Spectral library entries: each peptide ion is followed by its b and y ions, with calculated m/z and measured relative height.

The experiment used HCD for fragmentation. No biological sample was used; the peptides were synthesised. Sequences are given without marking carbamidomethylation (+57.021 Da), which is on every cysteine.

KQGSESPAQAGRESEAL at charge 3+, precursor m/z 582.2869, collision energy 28
132.102 453 y1
203.139 277 y2
257.161 15 b2
309.148 12 b6 2+
332.182 12 y3
357.674 127 b7 2+
393.193 115 b8 2+
401.214 9 b4
416.712 22 y8 2+
419.214 5 y4
457.222 129 b9 2+
480.741 50 y9 2+
492.741 87 b10 2+
516.259 3 y10 2+
521.252 4 b11 2+
530.257 40 b5
548.256 3 y5
564.786 54 y11 2+
608.302 6 y12 2+
617.289 280 b6
663.823 42 b13 2+
704.357 14 y6
707.339 101 b14 2+
716.339 6 y14 2+
761.379 251 y7
771.861 881 b15 2+
785.379 200 b8
807.379 999 b16 2+
832.416 277 y8
913.437 36 b9
960.474 100 y9
984.474 4 b10
1031.512 19 y10

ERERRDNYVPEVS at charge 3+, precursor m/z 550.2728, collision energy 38
106.050 331 y1
205.118 169 y2
286.151 59 b2
364.202 90 b5 2+
415.194 55 b3
421.715 118 b6 2+
431.214 63 y4
478.736 94 b7 2+
539.762 18 y9 2+
560.268 349 b8 2+
571.295 35 b4
609.802 593 b9 2+
658.329 147 b10 2+
682.334 6 y11 2+
693.345 41 y6
722.850 999 b11 2+
727.396 20 b5
772.384 22 b12 2+
842.423 12 b6
922.415 12 y8

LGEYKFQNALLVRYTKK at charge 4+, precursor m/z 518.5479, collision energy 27
126.090 2 y3 3+
147.113 56 y1
171.113 108 b2
275.208 6 y2
300.155 22 b3
397.748 4 y6 2+
433.724 4 b7 2+
454.290 20 y7 2+
463.219 3 b4
490.745 13 b8 2+
494.293 9 y12 3+
510.832 45 y8 2+
526.264 9 b9 2+
536.991 36 y13 3+
539.319 4 y4
546.350 24 y9 2+
582.806 3 b10 2+
591.345 186 y14 3+
603.372 41 y10 2+
634.360 154 y15 3+
642.360 9 b16 3+
653.367 999 y16 3+
667.401 25 y11 2+
738.382 2 b6
740.935 58 y12 2+
794.488 6 y6
804.983 16 y13 2+
866.441 3 b7
886.515 7 y14 2+
898.988 2 b15 2+
1020.656 2 y8
1051.521 2 b9

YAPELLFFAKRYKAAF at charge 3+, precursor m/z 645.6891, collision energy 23
166.086 19 y1
235.108 423 b2
237.123 5 y2
332.160 5 b3
442.261 2 y7 2+
461.203 7 b4
477.780 4 y8 2+
551.314 12 y9 2+
574.287 13 b5
624.848 43 y10 2+
681.390 60 y11 2+
687.371 6 b6
737.932 80 y12 2+
755.420 3 y6
802.453 47 y13 2+
850.980 999 y14 2+
885.490 8 b15 2+
886.498 62 y15 2+

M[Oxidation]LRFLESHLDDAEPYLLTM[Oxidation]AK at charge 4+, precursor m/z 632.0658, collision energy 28
147.113 21 y1
218.150 8 y2
261.127 57 b2
290.162 25 y5 2+
346.704 23 y6 2+
365.185 36 y3
417.228 4 b3
458.555 6 b11 3+
466.233 199 y4
476.762 232 y8 2+
515.761 37 b8 2+
525.249 15 b13 3+
557.600 5 b14 3+
572.303 42 b9 2+
579.317 334 y5
629.816 45 b10 2+
677.380 8 b5
687.330 212 b11 2+
692.401 277 y6
722.848 315 b12 2+
787.369 999 b13 2+
806.423 23 b6
835.896 107 b14 2+
855.464 85 y7
893.455 9 b7
917.427 185 b15 2+
952.517 65 y8
973.969 45 b16 2+
1030.511 22 b17 2+
1030.514 22 b8

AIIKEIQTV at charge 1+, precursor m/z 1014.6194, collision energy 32
118.086 10 y1
185.128 249 b2
219.134 9 y2
298.213 214 b3
347.193 20 y3
426.307 160 b4
460.277 8 y4
555.350 999 b5
668.434 482 b6
717.414 217 y6
796.493 171 b7
830.498 71 y7
897.540 80 b8

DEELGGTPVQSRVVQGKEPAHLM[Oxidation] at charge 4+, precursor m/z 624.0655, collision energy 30
166.053 126 y1
245.077 945 b2
279.137 94 y2
292.647 4 y5 2+
300.153 5 y8 3+
357.168 5 y6 2+
374.119 818 b3
416.196 31 y3
421.215 9 y7 2+
449.726 23 y8 2+
487.203 70 b4
513.755 19 y9 2+
532.616 11 y14 3+
544.225 17 b5
563.290 21 y10 2+
565.638 8 y15 3+
584.286 124 y5
597.989 999 y16 3+
601.246 6 b6
612.824 7 y11 2+
631.672 136 y17 3+
650.679 161 y18 3+
669.676 784 b19 3+
669.686 784 y19 3+
690.874 15 y12 2+
707.381 261 y20 3+
713.329 45 y6
734.390 63 y13 2+
750.395 58 y21 3+
798.420 110 y14 2+
841.424 14 y7
847.954 60 y15 2+
896.480 499 y16 2+
898.445 55 y8
947.004 16 y17 2+
975.515 24 y18 2+
1004.011 100 b19 2+
1004.026 100 y19 2+
1026.504 19 y9

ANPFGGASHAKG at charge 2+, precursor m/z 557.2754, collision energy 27
186.087 93 b2
204.134 23 y2
283.140 22 b3
412.230 14 y4
430.208 20 b4
464.735 999 y10 2+
499.262 16 y5
521.757 50 y11 2+
627.321 33 y7
684.342 172 y8
831.411 80 y9
928.464 198 y10

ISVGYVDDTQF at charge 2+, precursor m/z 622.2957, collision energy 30
166.086 999 y1
201.123 235 b2
294.145 186 y2
300.192 19 b3
357.213 85 b4
395.193 47 y3
520.277 171 b5
619.345 107 b6
724.315 52 y6
734.372 68 b7
849.399 120 b8
950.447 63 b9
1078.505 42 b10

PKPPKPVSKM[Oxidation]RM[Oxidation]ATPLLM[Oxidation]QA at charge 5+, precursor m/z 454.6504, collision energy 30
218.114 126 y2
226.155 999 b2
274.681 440 b5 2+
323.208 405 b3
365.149 66 y3
372.742 27 b7 2+
470.597 44 b12 3+
527.958 195 b14 3+
560.309 92 b15 3+
598.004 336 b16 3+
635.699 34 b17 3+
688.370 78 y6
727.397 140 b19 3+
791.434 37 b14 2+
896.502 156 b16 2+

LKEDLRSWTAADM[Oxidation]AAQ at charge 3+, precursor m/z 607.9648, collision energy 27
147.076 999 y1
218.114 269 y2
242.186 44 b2
289.151 21 y3
371.229 14 b3
378.224 3 b6 2+
436.186 5 y4
486.256 32 b4
514.780 10 b8 2+
565.304 23 b9 2+
599.340 8 b5
600.822 86 b10 2+
636.341 82 b11 2+
693.854 450 b12 2+
755.441 12 b6
767.372 543 b13 2+
802.891 545 b14 2+
838.409 274 b15 2+
842.473 6 b7
1028.552 15 b8
1129.600 14 b9
1200.637 26 b10
1271.674 26 b11
1386.701 20 b12

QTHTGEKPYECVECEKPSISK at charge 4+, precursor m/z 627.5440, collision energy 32
147.113 367 y1
230.114 71 b2
234.145 441 y2
266.160 66 y5 2+
347.229 84 y3
367.172 57 b3
434.261 93 y4
474.745 157 y8 2+
525.242 37 b5
531.314 999 y5
539.266 103 y9 2+
575.932 566 y14 3+
586.273 91 b10 2+
588.800 98 y10 2+
618.631 47 y15 3+
654.284 83 b6
659.409 140 y6
666.288 51 b11 2+
668.815 160 y11 2+
680.652 158 y17 3+
714.334 294 y18 3+
733.337 280 y12 2+
760.021 172 y19 3+
782.379 125 b7
814.868 202 y13 2+
863.395 430 y14 2+
948.482 175 y8
1077.525 154 y9
1176.593 41 y10